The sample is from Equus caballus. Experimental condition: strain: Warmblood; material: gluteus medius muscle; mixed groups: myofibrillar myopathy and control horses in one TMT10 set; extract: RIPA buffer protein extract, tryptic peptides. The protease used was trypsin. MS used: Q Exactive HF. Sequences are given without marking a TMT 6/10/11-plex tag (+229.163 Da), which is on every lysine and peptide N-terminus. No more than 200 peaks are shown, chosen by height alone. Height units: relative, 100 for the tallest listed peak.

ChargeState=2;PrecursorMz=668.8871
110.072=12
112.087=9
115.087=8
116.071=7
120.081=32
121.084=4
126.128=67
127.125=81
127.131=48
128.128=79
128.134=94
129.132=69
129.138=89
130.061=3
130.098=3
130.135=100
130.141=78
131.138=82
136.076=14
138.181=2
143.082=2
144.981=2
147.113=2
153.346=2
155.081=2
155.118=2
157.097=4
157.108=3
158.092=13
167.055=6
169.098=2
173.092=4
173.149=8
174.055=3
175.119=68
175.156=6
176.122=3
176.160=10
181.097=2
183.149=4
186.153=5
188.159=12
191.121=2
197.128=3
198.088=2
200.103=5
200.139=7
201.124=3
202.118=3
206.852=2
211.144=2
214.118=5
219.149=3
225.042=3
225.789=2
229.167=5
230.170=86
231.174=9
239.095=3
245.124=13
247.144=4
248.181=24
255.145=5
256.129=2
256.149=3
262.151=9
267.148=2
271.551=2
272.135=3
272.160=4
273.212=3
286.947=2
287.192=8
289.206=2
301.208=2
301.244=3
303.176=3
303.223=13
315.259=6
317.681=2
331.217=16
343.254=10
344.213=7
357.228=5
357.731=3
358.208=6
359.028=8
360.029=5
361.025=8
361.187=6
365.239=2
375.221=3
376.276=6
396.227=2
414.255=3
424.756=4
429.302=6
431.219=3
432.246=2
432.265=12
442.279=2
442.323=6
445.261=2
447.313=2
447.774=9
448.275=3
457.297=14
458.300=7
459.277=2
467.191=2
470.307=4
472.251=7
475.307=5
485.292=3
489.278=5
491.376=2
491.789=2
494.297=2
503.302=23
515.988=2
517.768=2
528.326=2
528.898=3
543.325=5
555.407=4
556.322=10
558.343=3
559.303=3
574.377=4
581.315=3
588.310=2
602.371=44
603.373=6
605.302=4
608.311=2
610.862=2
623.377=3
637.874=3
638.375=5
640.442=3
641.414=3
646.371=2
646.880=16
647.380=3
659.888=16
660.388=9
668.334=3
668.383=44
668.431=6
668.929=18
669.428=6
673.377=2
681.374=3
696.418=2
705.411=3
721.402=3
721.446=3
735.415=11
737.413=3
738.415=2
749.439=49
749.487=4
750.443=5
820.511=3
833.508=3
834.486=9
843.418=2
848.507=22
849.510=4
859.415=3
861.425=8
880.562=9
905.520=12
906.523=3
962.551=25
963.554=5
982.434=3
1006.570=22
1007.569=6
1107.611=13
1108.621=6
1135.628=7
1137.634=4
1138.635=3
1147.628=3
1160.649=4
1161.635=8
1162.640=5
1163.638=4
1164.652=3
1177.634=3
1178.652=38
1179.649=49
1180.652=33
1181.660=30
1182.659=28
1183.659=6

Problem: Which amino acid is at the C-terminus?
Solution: Arginine, R.

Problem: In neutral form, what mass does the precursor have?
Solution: Neutral mass: 1335.760 Da; formula: (m/z − 1.00728) × 2.

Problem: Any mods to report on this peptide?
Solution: None to report.

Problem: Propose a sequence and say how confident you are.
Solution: TTAVFVNISR (99%)

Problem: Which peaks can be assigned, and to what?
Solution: 175.119 is y1; 262.151 is y2; 489.278 is y4; 735.415 is y6; 834.486 is y7; 905.520 is y8; 1006.570 is y9; 331.217 is b1; 432.265 is b2; 503.302 is b3; 602.371 is b4; 749.439 is b5; 848.507 is b6; 962.551 is b7; 157.108 is y1-H2O; 158.092 is y1-NH3; 245.124 is y2-NH3; 357.228 is y3-H2O; 358.208 is y3-NH3; 472.251 is y4-NH3; 414.255 is b2-H2O; 485.292 is b3-H2O; 303.223 is a1; 475.307 is a3; 574.377 is a4; 721.446 is a5; 820.511 is a6; 659.888 is precursor-H2O++; 155.081 is int(TA-H2O); 173.092 is int(TA); 201.124 is int(IS); 214.118 is int(VN); 219.149 is int(VF-CO); 247.144 is int(VF); 272.160 is int(TAV); 361.187 is int(FVN); 112.087 is imm(R-NH3); 120.081 is imm(F); 230.170 is cleaved tag; 126.128 is tag reporter; 127.125 is tag reporter; 127.131 is tag reporter; 128.128 is tag reporter; 128.134 is tag reporter; 129.132 is tag reporter; 129.138 is tag reporter; 130.135 is tag reporter; 130.141 is tag reporter; 131.138 is tag reporter; 121.084 is imm(F) M+1; 176.122 is y1 M+1; 231.174 is cleaved tag M+1; 603.373 is b4 M+1; 660.388 is precursor-H2O++ M+1; 750.443 is b5 M+1; 849.510 is b6 M+1; 906.523 is y8 M+1; 963.554 is b7 M+1; 1007.569 is y9 M+1

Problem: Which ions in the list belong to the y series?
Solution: y1, y2, y4, y6, y7, y8 and y9.

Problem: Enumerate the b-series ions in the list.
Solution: b1, b2, b3, b4, b5, b6 and b7.

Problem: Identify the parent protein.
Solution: Glyoxylate reductase/hydroxypyruvate reductase (GRHPR, A0A3Q2GSF0), residues 236 to 245.

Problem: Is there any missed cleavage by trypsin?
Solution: No.